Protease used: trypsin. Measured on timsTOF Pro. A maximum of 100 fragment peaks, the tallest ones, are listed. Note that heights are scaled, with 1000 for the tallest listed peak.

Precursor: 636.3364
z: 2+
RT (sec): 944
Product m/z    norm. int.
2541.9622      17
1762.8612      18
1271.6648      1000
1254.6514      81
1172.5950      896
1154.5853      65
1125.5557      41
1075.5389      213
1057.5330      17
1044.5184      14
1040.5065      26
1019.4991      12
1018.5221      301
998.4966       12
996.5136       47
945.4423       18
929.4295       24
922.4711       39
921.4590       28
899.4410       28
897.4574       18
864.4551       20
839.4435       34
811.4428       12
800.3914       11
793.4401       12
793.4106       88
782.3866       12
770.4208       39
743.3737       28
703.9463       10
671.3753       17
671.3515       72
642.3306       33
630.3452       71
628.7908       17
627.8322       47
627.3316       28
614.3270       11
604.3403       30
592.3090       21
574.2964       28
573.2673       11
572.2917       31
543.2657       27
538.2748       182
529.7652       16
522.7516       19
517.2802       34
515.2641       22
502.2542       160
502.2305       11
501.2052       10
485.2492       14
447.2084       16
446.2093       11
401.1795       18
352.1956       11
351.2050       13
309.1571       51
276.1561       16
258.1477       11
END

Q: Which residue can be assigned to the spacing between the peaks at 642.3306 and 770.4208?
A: The residue matching the gap of 128.0902 is lysine (K), residue mass 128.0950.

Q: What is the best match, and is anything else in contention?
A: VPGPGAYKPEEK (confidence 99%)

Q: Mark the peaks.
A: y2 at 276.1561; y4 at 502.2542; y5 at 630.3452; y6 at 793.4106; y7 at 864.4551; y8 at 921.4590; y9 at 1018.5221; y10 at 1075.5389; y10^2 at 538.2748; y11 at 1172.5950; b4 at 351.2050; b7 at 642.3306; b8 at 770.4208; b10 at 996.5136; b11 at 1125.5557; y2-H2O at 258.1477; y10-H2O at 1057.5330; y10-NH3^2 at 529.7652; y11-H2O at 1154.5853; a7 at 614.3270; precursor-H2O^2 at 627.3316; precursor-NH3^2 at 627.8322; precursor at 1271.6648; internal-PGPG at 309.1571; internal-PGAYK at 517.2802

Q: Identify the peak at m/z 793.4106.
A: That peak, m/z 793.4106, is y6: the last 6 residues (YKPEEK), charge 1+.

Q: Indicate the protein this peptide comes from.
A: Outer dense fiber protein 3 (EDS130_LOCUS30266, A0A814DT35, Adineta ricciae), residues 96 to 107.

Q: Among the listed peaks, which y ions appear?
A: y2, y4, y5, y6, y7, y8, y9, y10 and y11.

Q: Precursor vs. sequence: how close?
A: That is an error of +2.0 ppm, since the calculated m/z is 636.3352.